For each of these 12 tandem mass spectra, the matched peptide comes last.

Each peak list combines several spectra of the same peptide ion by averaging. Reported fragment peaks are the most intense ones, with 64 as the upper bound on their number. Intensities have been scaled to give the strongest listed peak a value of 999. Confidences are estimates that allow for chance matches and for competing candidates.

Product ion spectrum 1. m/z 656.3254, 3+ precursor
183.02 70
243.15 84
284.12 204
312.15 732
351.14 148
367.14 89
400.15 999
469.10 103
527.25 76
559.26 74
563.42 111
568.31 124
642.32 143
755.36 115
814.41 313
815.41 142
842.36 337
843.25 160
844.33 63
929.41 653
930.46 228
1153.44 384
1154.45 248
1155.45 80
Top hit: VGPWGGSGGSPVDITAEPQR - 90%
Mods: none
Interpreted peaks:
183.02 70 unknown
243.15 84 unknown
284.12 204 unknown
312.15 732 unknown
351.14 148 y6++
367.14 89 unknown
400.15 999 y3
469.10 103 unknown
527.25 76 unknown
559.26 74 unknown
563.42 111 y10++
568.31 124 b13-H2O++
642.32 143 unknown
755.36 115 b9 or y16-H2O++
814.41 313 y7
815.41 142 y7 M+1
842.36 337 b10
843.25 160 b10 M+1
844.33 63 unknown
929.41 653 y8
930.46 228 y8 M+1
1153.44 384 b13
1154.45 248 b13 M+1
1155.45 80 unknown

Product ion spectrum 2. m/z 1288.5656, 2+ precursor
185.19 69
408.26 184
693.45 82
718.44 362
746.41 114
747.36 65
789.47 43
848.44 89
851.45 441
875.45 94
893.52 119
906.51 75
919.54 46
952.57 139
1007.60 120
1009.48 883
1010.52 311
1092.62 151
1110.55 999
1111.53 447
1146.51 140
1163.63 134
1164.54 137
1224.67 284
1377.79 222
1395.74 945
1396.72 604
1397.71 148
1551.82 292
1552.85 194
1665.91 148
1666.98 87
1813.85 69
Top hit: SATGATC[Carbamidomethyl]DFNGVATLTGTDPSSGTC[Carbamidomethyl]K - 90%
Mods: carbamidomethylation on C7 and carbamidomethylation on C25
Interpreted peaks:
185.19 69 unknown
408.26 184 y3
693.45 82 unknown
718.44 362 y7-H2O
746.41 114 b8-H2O
747.36 65 unknown
789.47 43 unknown
848.44 89 unknown
851.45 441 y8
875.45 94 unknown
893.52 119 b9-H2O
906.51 75 unknown
919.54 46 unknown
952.57 139 y9
1007.60 120 b10-H2O
1009.48 883 y10
1010.52 311 y10 M+1
1092.62 151 y11-H2O
1110.55 999 y11
1111.53 447 y11 M+1
1146.51 140 unknown
1163.63 134 b12-H2O
1164.54 137 b12-NH3
1224.67 284 a13
1377.79 222 y14-H2O
1395.74 945 y14
1396.72 604 y14 M+1
1397.71 148 unknown
1551.82 292 y16
1552.85 194 y16 M+1
1665.91 148 y17
1666.98 87 y17 M+1
1813.85 69 unknown

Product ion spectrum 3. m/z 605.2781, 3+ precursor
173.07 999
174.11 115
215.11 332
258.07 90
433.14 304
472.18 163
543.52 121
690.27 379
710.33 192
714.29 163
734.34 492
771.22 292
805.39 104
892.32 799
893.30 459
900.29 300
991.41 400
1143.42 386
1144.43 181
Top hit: SLEVEIGSVEGHDDGDR - 90%
Mods: none
Interpreted peaks:
173.07 999 a2
174.11 115 unknown
215.11 332 b4++
258.07 90 unknown
433.14 304 unknown
472.18 163 unknown
543.52 121 y10++
690.27 379 unknown
710.33 192 b7-H2O
714.29 163 y6
734.34 492 b14++
771.22 292 y7
805.39 104 unknown
892.32 799 unknown
893.30 459 unknown
900.29 300 y8
991.41 400 unknown
1143.42 386 y11
1144.43 181 y11 M+1

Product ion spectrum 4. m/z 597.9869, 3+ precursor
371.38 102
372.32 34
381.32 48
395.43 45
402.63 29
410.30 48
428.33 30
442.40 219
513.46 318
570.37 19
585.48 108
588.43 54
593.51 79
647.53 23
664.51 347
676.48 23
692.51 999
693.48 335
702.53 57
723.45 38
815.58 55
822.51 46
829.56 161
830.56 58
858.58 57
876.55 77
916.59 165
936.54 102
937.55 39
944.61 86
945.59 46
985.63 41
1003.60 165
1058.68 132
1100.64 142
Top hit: RQPPAAAPSSSSAAAAVPR - 90%
Mods: none
Interpreted peaks:
371.38 102 y3
372.32 34 y3 M+1
381.32 48 unknown
395.43 45 b8++
402.63 29 unknown
410.30 48 unknown
428.33 30 unknown
442.40 219 y4
513.46 318 y5
570.37 19 unknown
585.48 108 unknown
588.43 54 unknown
593.51 79 a6
647.53 23 unknown
664.51 347 a7
676.48 23 unknown
692.51 999 b7
693.48 335 b7 M+1
702.53 57 b16-H2O++
723.45 38 unknown
815.58 55 unknown
822.51 46 unknown
829.56 161 y9
830.56 58 y9 M+1
858.58 57 b9-H2O
876.55 77 b9
916.59 165 y10
936.54 102 unknown
937.55 39 unknown
944.61 86 unknown
945.59 46 unknown
985.63 41 y11-H2O
1003.60 165 y11
1058.68 132 unknown
1100.64 142 y12

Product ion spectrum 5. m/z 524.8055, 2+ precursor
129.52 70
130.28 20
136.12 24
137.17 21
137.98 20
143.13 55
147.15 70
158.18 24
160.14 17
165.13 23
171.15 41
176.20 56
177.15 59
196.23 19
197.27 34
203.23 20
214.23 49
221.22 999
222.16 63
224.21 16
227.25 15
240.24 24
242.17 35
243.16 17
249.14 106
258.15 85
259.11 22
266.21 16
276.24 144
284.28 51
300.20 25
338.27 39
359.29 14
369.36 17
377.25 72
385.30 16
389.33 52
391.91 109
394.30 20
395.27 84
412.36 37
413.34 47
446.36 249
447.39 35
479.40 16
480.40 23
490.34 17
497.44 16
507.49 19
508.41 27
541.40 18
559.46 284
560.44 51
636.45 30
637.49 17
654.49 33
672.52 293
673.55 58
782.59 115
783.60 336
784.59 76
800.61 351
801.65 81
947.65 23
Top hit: TFQILGLEK - 99%
Mods: none
Interpreted peaks:
129.52 70 unknown
130.28 20 unknown
136.12 24 unknown
137.17 21 unknown
137.98 20 unknown
143.13 55 unknown
147.15 70 y1
158.18 24 unknown
160.14 17 unknown
165.13 23 unknown
171.15 41 unknown
176.20 56 unknown
177.15 59 unknown
196.23 19 unknown
197.27 34 unknown
203.23 20 unknown
214.23 49 unknown
221.22 999 a2
222.16 63 unknown
224.21 16 unknown
227.25 15 unknown
240.24 24 unknown
242.17 35 unknown
243.16 17 unknown
249.14 106 b2
258.15 85 y2-H2O
259.11 22 unknown
266.21 16 unknown
276.24 144 y2
284.28 51 unknown
300.20 25 unknown
338.27 39 unknown
359.29 14 b3-H2O
369.36 17 unknown
377.25 72 b3
385.30 16 unknown
389.33 52 y3
391.91 109 y7-H2O++
394.30 20 unknown
395.27 84 unknown
412.36 37 unknown
413.34 47 unknown
446.36 249 y4
447.39 35 y4 M+1
479.40 16 unknown
480.40 23 unknown
490.34 17 b4
497.44 16 unknown
507.49 19 unknown
508.41 27 unknown
541.40 18 unknown
559.46 284 y5
560.44 51 y5 M+1
636.45 30 unknown
637.49 17 unknown
654.49 33 y6-H2O
672.52 293 y6
673.55 58 y6 M+1
782.59 115 y7-H2O
783.60 336 y7-NH3
784.59 76 y7-NH3 M+1
800.61 351 y7
801.65 81 y7 M+1
947.65 23 y8

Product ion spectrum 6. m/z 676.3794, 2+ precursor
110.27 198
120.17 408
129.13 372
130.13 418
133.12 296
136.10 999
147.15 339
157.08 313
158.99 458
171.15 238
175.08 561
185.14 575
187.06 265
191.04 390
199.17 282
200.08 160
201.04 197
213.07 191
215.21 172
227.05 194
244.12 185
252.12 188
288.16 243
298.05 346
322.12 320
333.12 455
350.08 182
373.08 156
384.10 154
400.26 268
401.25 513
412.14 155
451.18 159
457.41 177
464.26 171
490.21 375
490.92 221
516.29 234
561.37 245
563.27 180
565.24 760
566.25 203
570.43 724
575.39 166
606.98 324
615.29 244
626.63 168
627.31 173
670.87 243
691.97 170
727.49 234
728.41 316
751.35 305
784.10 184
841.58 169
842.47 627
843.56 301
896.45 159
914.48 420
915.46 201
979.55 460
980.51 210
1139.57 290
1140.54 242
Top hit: VLC[Carbamidomethyl]HNLVDLLR - 99%
Mods: carbamidomethylation on C3
Interpreted peaks:
110.27 198 unknown
120.17 408 unknown
129.13 372 unknown
130.13 418 unknown
133.12 296 unknown
136.10 999 unknown
147.15 339 unknown
157.08 313 y1-H2O
158.99 458 unknown
171.15 238 unknown
175.08 561 y1
185.14 575 a2
187.06 265 unknown
191.04 390 unknown
199.17 282 unknown
200.08 160 unknown
201.04 197 unknown
213.07 191 b2
215.21 172 unknown
227.05 194 unknown
244.12 185 unknown
252.12 188 unknown
288.16 243 y2
298.05 346 unknown
322.12 320 unknown
333.12 455 unknown
350.08 182 unknown
373.08 156 b3
384.10 154 unknown
400.26 268 unknown
401.25 513 y3
412.14 155 unknown
451.18 159 unknown
457.41 177 unknown
464.26 171 unknown
490.21 375 y8++
490.92 221 unknown
516.29 234 y4
561.37 245 unknown
563.27 180 unknown
565.24 760 unknown
566.25 203 unknown
570.43 724 y9++
575.39 166 unknown
606.98 324 unknown
615.29 244 y5
626.63 168 unknown
627.31 173 unknown
670.87 243 unknown
691.97 170 unknown
727.49 234 unknown
728.41 316 y6
751.35 305 unknown
784.10 184 unknown
841.58 169 unknown
842.47 627 y7
843.56 301 y7 M+1
896.45 159 unknown
914.48 420 unknown
915.46 201 unknown
979.55 460 y8
980.51 210 y8 M+1
1139.57 290 y9
1140.54 242 y9 M+1

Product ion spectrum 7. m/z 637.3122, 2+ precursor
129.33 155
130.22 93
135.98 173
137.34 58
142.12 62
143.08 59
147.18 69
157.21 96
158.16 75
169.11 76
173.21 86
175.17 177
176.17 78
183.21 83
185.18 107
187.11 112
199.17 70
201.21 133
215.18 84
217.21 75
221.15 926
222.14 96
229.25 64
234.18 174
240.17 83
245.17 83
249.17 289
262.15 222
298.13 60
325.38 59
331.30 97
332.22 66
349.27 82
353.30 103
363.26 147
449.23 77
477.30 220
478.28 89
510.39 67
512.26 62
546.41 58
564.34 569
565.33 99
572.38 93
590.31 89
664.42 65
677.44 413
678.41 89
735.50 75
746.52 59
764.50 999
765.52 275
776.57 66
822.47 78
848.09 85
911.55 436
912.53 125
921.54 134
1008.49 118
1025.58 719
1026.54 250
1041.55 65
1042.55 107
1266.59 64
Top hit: TFNFSLSGASSR - 99%
Mods: none
Interpreted peaks:
129.33 155 unknown
130.22 93 unknown
135.98 173 unknown
137.34 58 unknown
142.12 62 unknown
143.08 59 unknown
147.18 69 unknown
157.21 96 y1-H2O
158.16 75 unknown
169.11 76 unknown
173.21 86 unknown
175.17 177 y1
176.17 78 unknown
183.21 83 unknown
185.18 107 unknown
187.11 112 unknown
199.17 70 unknown
201.21 133 unknown
215.18 84 unknown
217.21 75 unknown
221.15 926 a2
222.14 96 unknown
229.25 64 unknown
234.18 174 unknown
240.17 83 unknown
245.17 83 y2-NH3
249.17 289 b2
262.15 222 y2
298.13 60 unknown
325.38 59 unknown
331.30 97 y3-H2O
332.22 66 unknown
349.27 82 y3
353.30 103 unknown
363.26 147 b3
449.23 77 unknown
477.30 220 y5
478.28 89 y5 M+1
510.39 67 b4
512.26 62 unknown
546.41 58 y6-H2O
564.34 569 y6
565.33 99 y6 M+1
572.38 93 unknown
590.31 89 unknown
664.42 65 unknown
677.44 413 y7
678.41 89 y7 M+1
735.50 75 unknown
746.52 59 y8-H2O
764.50 999 y8
765.52 275 y8 M+1
776.57 66 unknown
822.47 78 unknown
848.09 85 unknown
911.55 436 y9
912.53 125 y9 M+1
921.54 134 unknown
1008.49 118 y10-NH3
1025.58 719 y10
1026.54 250 y10 M+1
1041.55 65 unknown
1042.55 107 unknown
1266.59 64 unknown

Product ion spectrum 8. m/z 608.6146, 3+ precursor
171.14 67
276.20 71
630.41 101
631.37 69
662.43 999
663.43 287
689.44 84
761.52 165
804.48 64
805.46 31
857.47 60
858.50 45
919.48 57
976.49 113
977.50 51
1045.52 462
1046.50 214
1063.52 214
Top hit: STSLHYDDGSVAIDSEK - 90%
Mods: none
Interpreted peaks:
171.14 67 b2-H2O
276.20 71 unknown
630.41 101 unknown
631.37 69 unknown
662.43 999 y6
663.43 287 y6 M+1
689.44 84 b6
761.52 165 y7
804.48 64 b7
805.46 31 b7 M+1
857.47 60 unknown
858.50 45 unknown
919.48 57 b8
976.49 113 b9
977.50 51 b9 M+1
1045.52 462 b10-H2O
1046.50 214 b10-H2O M+1
1063.52 214 b10

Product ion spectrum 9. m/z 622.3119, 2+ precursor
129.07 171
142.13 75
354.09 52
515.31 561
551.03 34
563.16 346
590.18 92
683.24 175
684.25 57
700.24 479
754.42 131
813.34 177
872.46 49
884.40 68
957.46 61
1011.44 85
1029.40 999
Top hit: TISEIHSEAEK - 90%
Mods: none
Interpreted peaks:
129.07 171 y1-H2O
142.13 75 unknown
354.09 52 unknown
515.31 561 y9++
551.03 34 unknown
563.16 346 y5
590.18 92 unknown
683.24 175 y6-NH3
684.25 57 y6-NH3 M+1
700.24 479 y6
754.42 131 unknown
813.34 177 y7
872.46 49 unknown
884.40 68 unknown
957.46 61 unknown
1011.44 85 y9-H2O
1029.40 999 y9

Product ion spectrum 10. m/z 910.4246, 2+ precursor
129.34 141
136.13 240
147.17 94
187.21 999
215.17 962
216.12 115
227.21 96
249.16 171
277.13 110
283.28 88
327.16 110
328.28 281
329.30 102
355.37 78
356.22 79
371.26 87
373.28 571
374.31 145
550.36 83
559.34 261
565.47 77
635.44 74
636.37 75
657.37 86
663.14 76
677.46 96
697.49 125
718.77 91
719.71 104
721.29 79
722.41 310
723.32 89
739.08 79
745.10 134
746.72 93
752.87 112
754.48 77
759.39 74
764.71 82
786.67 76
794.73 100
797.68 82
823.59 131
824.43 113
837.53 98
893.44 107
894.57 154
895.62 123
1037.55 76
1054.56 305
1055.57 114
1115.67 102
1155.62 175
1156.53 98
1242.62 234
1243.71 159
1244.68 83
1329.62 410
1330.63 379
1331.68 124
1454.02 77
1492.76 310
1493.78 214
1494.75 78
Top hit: TLIYSSTC[Carbamidomethyl]ATYGEPEK - 99%
Mods: carbamidomethylation on C8
Interpreted peaks:
129.34 141 unknown
136.13 240 imm(Y)
147.17 94 y1
187.21 999 a2
215.17 962 b2
216.12 115 unknown
227.21 96 unknown
249.16 171 unknown
277.13 110 unknown
283.28 88 unknown
327.16 110 unknown
328.28 281 b3
329.30 102 unknown
355.37 78 y3-H2O
356.22 79 y3-NH3
371.26 87 unknown
373.28 571 y3
374.31 145 y3 M+1
550.36 83 a5
559.34 261 y5
565.47 77 unknown
635.44 74 unknown
636.37 75 unknown
657.37 86 unknown
663.14 76 unknown
677.46 96 unknown
697.49 125 unknown
718.77 91 unknown
719.71 104 unknown
721.29 79 unknown
722.41 310 y6
723.32 89 y6 M+1
739.08 79 unknown
745.10 134 unknown
746.72 93 unknown
752.87 112 unknown
754.48 77 unknown
759.39 74 unknown
764.71 82 unknown
786.67 76 unknown
794.73 100 unknown
797.68 82 unknown
823.59 131 y7
824.43 113 unknown
837.53 98 unknown
893.44 107 unknown
894.57 154 y8
895.62 123 unknown
1037.55 76 y9-NH3
1054.56 305 y9
1055.57 114 y9 M+1
1115.67 102 unknown
1155.62 175 y10
1156.53 98 y10 M+1
1242.62 234 y11
1243.71 159 y11 M+1
1244.68 83 unknown
1329.62 410 y12
1330.63 379 y12 M+1
1331.68 124 unknown
1454.02 77 unknown
1492.76 310 y13
1493.78 214 y13 M+1
1494.75 78 unknown

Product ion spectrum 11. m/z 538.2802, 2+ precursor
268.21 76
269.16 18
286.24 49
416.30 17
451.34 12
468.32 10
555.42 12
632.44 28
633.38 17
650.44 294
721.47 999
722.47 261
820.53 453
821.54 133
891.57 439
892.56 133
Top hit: SPAVAEAFQR - 99%
Mods: none
Interpreted peaks:
268.21 76 unknown
269.16 18 unknown
286.24 49 y2-NH3
416.30 17 unknown
451.34 12 unknown
468.32 10 unknown
555.42 12 b6
632.44 28 y5-H2O
633.38 17 unknown
650.44 294 y5
721.47 999 y6
722.47 261 y6 M+1
820.53 453 y7
821.54 133 y7 M+1
891.57 439 y8
892.56 133 y8 M+1

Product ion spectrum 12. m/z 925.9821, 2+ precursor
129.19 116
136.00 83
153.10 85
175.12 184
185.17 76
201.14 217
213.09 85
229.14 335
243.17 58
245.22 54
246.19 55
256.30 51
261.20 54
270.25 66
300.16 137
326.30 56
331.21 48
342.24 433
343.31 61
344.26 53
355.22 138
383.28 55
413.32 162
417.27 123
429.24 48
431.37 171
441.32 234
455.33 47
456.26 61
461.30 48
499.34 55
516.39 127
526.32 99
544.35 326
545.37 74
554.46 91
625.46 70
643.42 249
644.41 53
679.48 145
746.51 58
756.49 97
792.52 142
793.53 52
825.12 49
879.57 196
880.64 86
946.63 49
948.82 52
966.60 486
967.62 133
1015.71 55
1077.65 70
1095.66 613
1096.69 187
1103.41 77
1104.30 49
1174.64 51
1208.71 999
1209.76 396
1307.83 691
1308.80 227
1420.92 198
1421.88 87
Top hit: SDPMLVLESSLYVLER - 99%
Mods: none
Interpreted peaks:
129.19 116 unknown
136.00 83 unknown
153.10 85 unknown
175.12 184 a2 or y1
185.17 76 b2-H2O
201.14 217 unknown
213.09 85 unknown
229.14 335 unknown
243.17 58 unknown
245.22 54 unknown
246.19 55 unknown
256.30 51 unknown
261.20 54 unknown
270.25 66 unknown
300.16 137 b3
326.30 56 unknown
331.21 48 unknown
342.24 433 unknown
343.31 61 unknown
344.26 53 unknown
355.22 138 unknown
383.28 55 unknown
413.32 162 b4-H2O
417.27 123 y3
429.24 48 unknown
431.37 171 b4
441.32 234 unknown
455.33 47 unknown
456.26 61 unknown
461.30 48 unknown
499.34 55 y4-NH3
516.39 127 y4
526.32 99 b5-H2O
544.35 326 b5
545.37 74 b5 M+1
554.46 91 unknown
625.46 70 b6-H2O
643.42 249 b6
644.41 53 b6 M+1
679.48 145 y5
746.51 58 unknown
756.49 97 b7
792.52 142 y6
793.53 52 y6 M+1
825.12 49 y14++
879.57 196 y7
880.64 86 y7 M+1
946.63 49 unknown
948.82 52 unknown
966.60 486 y8
967.62 133 y8 M+1
1015.71 55 unknown
1077.65 70 y9-H2O
1095.66 613 y9
1096.69 187 y9 M+1
1103.41 77 unknown
1104.30 49 unknown
1174.64 51 unknown
1208.71 999 y10
1209.76 396 y10 M+1
1307.83 691 y11
1308.80 227 y11 M+1
1420.92 198 y12
1421.88 87 y12 M+1

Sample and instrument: Sampled organism(s): Zea mays. Precursor fragmentation: HCD. Low-resolution MS/MS; allow 0.5 m/z on fragment masses.